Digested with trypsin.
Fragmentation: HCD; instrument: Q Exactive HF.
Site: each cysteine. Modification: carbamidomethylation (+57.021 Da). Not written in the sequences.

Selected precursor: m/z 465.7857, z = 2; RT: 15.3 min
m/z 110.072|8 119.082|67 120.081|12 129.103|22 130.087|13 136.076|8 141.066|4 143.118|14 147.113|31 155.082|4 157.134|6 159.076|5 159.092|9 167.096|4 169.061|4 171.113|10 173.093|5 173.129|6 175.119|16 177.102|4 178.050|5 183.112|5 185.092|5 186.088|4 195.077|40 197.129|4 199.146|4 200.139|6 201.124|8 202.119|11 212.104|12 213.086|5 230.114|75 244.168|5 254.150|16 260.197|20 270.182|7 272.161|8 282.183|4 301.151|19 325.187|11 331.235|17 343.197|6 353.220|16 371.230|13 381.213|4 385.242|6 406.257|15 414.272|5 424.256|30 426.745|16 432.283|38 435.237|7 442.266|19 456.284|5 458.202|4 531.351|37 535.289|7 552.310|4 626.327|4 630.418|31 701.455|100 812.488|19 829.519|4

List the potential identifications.
1) TQAVVTAIK	99%

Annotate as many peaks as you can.
129.10 [y1-H2O+]; 130.09 [y1-NH3+]; 143.12 [internal AV-CO]; 147.11 [y1+]; 155.08 [internal TA-H2O]; 171.11 [internal AV]; 173.09 [internal TA]; 173.13 [internal VT-CO]; 183.11 [internal VT-H2O]; 199.15 [internal VV]; 201.12 [internal VT]; 202.12 [a2+]; 212.10 [b2-H2O+]; 213.09 [b2-NH3+]; 230.11 [b2+]; 254.15 [internal VTA-H2O]; 260.20 [y2+]; 270.18 [internal AVV]; 272.16 [internal VTA]; 301.15 [b3+]; 331.24 [y3+]; 371.23 [internal AVVT]; 385.24 [internal VTAI]; 406.26 [y8-H2O++]; 414.27 [y4-H2O+]; 432.28 [y4+]; 531.35 [y5+]; 630.42 [y6+]; 701.46 [y7+]; 812.49 [y8-NH3+]; 829.52 [y8+]